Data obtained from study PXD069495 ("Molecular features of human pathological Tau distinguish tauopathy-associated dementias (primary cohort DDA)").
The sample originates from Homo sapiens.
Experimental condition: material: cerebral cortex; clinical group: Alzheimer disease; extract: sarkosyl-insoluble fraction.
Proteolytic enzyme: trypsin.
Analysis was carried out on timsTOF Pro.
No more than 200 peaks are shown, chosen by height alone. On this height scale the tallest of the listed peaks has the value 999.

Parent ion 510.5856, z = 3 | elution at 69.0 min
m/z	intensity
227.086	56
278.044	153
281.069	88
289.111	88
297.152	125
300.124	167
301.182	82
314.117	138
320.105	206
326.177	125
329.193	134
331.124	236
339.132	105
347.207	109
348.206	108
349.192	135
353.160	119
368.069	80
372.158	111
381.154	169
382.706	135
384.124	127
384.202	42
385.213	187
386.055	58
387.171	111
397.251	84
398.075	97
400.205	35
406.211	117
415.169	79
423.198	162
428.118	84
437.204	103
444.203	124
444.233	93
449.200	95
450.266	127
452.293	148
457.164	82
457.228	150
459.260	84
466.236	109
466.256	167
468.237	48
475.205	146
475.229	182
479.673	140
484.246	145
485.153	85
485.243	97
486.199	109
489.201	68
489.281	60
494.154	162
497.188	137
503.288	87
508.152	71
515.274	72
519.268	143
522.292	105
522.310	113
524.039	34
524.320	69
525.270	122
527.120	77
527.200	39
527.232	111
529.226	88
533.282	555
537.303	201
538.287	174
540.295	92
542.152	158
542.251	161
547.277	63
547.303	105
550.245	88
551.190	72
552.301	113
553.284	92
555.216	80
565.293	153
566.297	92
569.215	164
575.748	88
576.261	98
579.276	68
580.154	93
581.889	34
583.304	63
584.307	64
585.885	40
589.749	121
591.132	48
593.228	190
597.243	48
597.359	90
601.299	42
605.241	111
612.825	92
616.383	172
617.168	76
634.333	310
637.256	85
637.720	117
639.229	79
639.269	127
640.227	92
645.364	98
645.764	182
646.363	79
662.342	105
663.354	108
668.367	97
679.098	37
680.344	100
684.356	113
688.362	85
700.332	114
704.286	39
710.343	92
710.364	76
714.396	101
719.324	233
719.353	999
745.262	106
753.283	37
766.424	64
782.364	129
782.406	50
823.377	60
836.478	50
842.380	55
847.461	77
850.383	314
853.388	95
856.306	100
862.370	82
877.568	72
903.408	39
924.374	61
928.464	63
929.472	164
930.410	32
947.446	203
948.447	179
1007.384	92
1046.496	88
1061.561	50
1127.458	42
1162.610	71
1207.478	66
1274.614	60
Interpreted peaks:
ion	m/z
y3+	347.207
y4+	533.282
y6+	719.353
y7+	850.383
y8+	947.446
y9+	1046.496
y11+	1274.614
b5+	484.246
b6+	583.304
y3-H2O+	329.193
y4-H2O+	515.274
y8-NH3+	930.410
b5-H2O+	466.236
b6-H2O+	565.293
b7-H2O+	662.342
internal-PMGE	415.169
internal-PDLVP	522.292
b6-H2O+ 13C	566.297
y8+ 13C	948.447
Top hit: ASPDLVPMGEWTAR
Probability: 0.90
Close rivals: nothing close
PTMs: none
Monoisotopic mass: 1528.7344 Da
Error: +0.4 ppm
Share of listed intensity explained: 21%
Cleavages seen: 7 of 13
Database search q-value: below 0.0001
Source protein: AP-2 complex subunit alpha-1 (AP2A1, O95782)
Stretches of unproven order: A1-P3, D4-L5, G9-E10, T12-R14